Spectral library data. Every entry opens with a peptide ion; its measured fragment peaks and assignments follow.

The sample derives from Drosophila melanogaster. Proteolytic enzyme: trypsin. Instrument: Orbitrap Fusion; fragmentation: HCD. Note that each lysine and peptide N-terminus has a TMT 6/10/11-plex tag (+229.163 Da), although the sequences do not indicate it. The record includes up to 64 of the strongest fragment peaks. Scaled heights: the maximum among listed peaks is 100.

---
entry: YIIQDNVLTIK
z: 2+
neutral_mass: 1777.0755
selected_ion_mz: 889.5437
MZ: [120.081,136.075,173.149,175.118,176.159,186.152,188.159,230.169,242.149,244.092,248.180,315.258,329.144,343.253,358.135,365.237,376.274,393.232,412.181,440.176,456.337,457.203,458.279,478.321,489.358,505.332,506.316,543.369,546.380,570.286,572.395,590.406,619.400,636.426,703.490,719.464,731.459,747.458,802.558,832.507,862.485,881.034,881.531,916.601,948.537,961.549,976.527,1031.626,1047.600,1075.595,1142.659,1159.684,1160.688,1188.680,1271.715,1272.771,1273.777,1289.729,1290.730,1385.797,1386.862,1603.929,1620.952,1621.954]
abundance: [3,6,3,3,6,3,7,100,2,3,4,5,4,8,4,25,61,75,2,2,3,4,2,18,24,3,63,3,4,3,2,35,32,3,24,4,2,13,6,3,27,5,7,17,3,2,25,10,7,16,4,10,10,9,5,5,7,4,5,2,4,2,6,9]
ann: [null,"imm. Y",null,null,null,null,null,"cleaved tag","internal-IQ","internal-QD",null,null,"internal-DNV",null,"internal-QDN","a1","y1","b1",null,null,null,"internal-QDNV",null,"a2","y2",null,"b2",null,null,null,"y3-H2O","y3","b3",null,"y4","a4",null,"b4","y5",null,"b5","precursor-NH3²⁺","precursor-NH3²⁺ 13C","y6","a6",null,"b6","y7","a7","b7","y8-NH3","y8","a8","b8","b9-H2O","y9","y9 13C","b9","b9 13C",null,null,null,null,null]
Conf.: 99%

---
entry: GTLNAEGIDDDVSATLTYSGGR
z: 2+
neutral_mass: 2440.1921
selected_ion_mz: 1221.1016
MZ: [136.076,158.092,175.119,188.160,230.170,259.196,272.135,287.191,289.161,344.212,346.087,359.167,360.244,376.193,388.239,473.327,501.322,518.349,522.230,539.256,587.370,615.365,623.276,640.304,658.407,686.402,753.388,787.450,815.445,854.435,855.439,872.466,925.473,957.555,985.550,1012.504,1067.543,1093.561,1100.577,1111.572,1182.574,1199.589,1208.587,1209.583,1212.596,1215.603,1226.599,1313.612,1324.612,1330.630,1331.632,1341.626,1342.628,1429.699,1430.699,1456.652,1457.655,1570.742,1626.756,1627.760,1756.801,1826.831,1827.838,1941.878]
abundance: [6,10,22,8,63,11,8,32,15,12,9,12,40,22,74,35,48,9,10,22,19,100,7,22,29,46,16,20,66,15,15,51,13,11,20,23,7,8,23,78,7,12,6,8,24,19,48,7,7,36,40,37,42,8,10,15,17,7,20,32,11,6,11,9]
ann: ["imm. Y","y1-NH3","y1",null,"cleaved tag","a1","y3-NH3","b1","y3",null,"internal-DDD","y4-NH3","a2","y4","b2","a3","b3",null,"y5-NH3","y5","a4","b4","y6-NH3","y6","a5","b5","y7","a6","b6","y8","b7-NH3","b7","y9","a8","b8","y10",null,"y11-H2O","b9","y11",null,null,"y12-H2O","y12-NH3","precursor-NH3²⁺","b10","y12","b11-NH3",null,"b11","b11 13C","y13","y13 13C","b12","b12 13C","y14","y14 13C","b14-NH3","y16","y16 13C",null,"y18","y18 13C",null]
Conf.: 99%

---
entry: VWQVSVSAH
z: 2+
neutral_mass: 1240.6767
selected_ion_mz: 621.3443
MZ: [136.076,156.076,159.092,159.113,175.119,187.107,209.103,227.113,230.170,256.129,296.134,301.243,308.194,313.207,314.145,315.144,315.258,322.191,329.238,343.253,371.725,376.275,377.205,400.229,400.275,406.236,413.213,415.241,426.290,456.337,480.255,487.306,487.323,497.282,500.245,513.359,515.317,532.343,557.385,603.373,612.427,615.380,643.375,714.449,740.367,742.444,775.490,801.481,811.465,823.404,829.476,832.512,882.539,900.549,910.533,928.544,987.581,997.565,1015.575,1058.618,1068.602,1083.610,1085.616,1086.616]
abundance: [6,100,2,2,3,3,6,20,30,4,2,12,4,2,15,5,4,7,28,6,3,4,2,5,7,5,3,4,2,5,3,2,2,19,4,16,20,6,67,2,18,7,58,7,4,37,4,3,19,2,42,3,2,6,10,13,3,14,23,2,7,2,3,6]
ann: [null,"y1","imm. W","internal-VS-CO",null,"internal-VS","y2-H2O","y2","cleaved tag",null,"y3-H2O","a1",null,null,"y3","internal-WQ",null,null,"b1",null,null,null,null,null,null,null,"y4",null,null,null,null,null,"a2",null,"y5",null,"b2",null,null,null,null,"a3","b3","a4",null,"b4",null,"a5","b5-H2O",null,"b5",null,null,"a6","b6-H2O","b6","a7","b7-H2O","b7","a8","b8-H2O",null,null,"b8"]
Conf.: 99%